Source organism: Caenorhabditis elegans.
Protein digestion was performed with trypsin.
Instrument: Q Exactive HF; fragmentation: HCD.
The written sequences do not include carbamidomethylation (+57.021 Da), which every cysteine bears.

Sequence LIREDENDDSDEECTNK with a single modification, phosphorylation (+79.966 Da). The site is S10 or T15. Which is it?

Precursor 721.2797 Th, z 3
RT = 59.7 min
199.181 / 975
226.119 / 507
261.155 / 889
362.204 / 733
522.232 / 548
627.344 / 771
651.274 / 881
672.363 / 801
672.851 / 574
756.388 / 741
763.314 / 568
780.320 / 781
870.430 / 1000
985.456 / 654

S10 bears the modification, and the peptide is LIREDENDDS(ph)DEECTNK. Fits S10, not T15: y3 at 362.204, y5 at 651.274 and y6 at 780.320.

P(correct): 0.99
Peak annotations: b7 at 870.430, a2 at 199.181, y2 at 261.155, y5 at 651.274, y6 at 780.320, b5 at 627.344, b6 at 756.388, y3 at 362.204, b8 at 985.456, y4 at 522.232